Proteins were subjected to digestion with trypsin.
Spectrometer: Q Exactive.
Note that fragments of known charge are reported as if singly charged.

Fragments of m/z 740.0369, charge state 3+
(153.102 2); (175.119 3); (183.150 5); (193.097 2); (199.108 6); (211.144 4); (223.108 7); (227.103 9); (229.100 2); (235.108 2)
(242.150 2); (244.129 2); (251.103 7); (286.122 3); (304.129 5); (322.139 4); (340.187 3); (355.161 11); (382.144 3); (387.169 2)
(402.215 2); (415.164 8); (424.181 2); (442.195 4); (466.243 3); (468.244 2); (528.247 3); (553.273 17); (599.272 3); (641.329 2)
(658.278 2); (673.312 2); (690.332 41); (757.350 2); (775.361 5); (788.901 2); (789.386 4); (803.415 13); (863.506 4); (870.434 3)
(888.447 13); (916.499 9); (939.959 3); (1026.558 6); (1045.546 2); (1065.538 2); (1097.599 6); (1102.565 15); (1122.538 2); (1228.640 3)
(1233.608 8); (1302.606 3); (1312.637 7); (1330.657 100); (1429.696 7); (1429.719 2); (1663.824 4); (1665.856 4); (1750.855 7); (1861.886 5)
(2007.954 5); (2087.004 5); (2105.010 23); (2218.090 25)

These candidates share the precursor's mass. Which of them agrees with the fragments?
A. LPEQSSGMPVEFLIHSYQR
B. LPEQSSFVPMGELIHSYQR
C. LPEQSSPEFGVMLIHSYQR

Final answer: B, LPEQSSFVPMGELIHSYQR. Looking at matched b and y ions, we get 18 for A, 24 for B and 18 for C.

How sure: very strong
Assignments:
- 1330.657: y11+
- 690.332: y5+
- 2218.090: precursor+
- 2105.010: y18+
- 553.273: y4+
- 1102.565: y9+
- 888.447: b8+
- 803.415: y6+
- 355.161: int PEQ
- 916.499: y7+
- 227.103: int PE
- 1233.608: y10+
- 415.164: int PMGE
- 223.108: int SY-CO
- 251.103: int SY
- 1312.637: y11-H2O+
- 1750.855: y15+
- 199.108: int PE-CO
- 2087.004: y18-H2O+
- 183.150: a2+
- 1861.886: y16-NH3+
- 304.129: int SSF-H2O
- 2007.954: y17+
- 789.386: b7+
- 1663.824: y14+
- 211.144: b2+
- 322.139: int SSF
- 442.195: int PEQS
- 175.119: y1+
- 1302.606: b12+
- 286.122: int PMG
- 528.247: int PMGEL
- 939.959: y16++
- 870.434: b8-H2O+
- 340.187: b3+
- 466.243: y3+
- 235.108: int SF
- 402.215: y6++
- 1045.546: y8+
- 788.901: y13++
- 641.329: int PMGELI
- 1429.719: y12+
- 673.312: y5-NH3+
- 229.100: int PM
- 468.244: b4+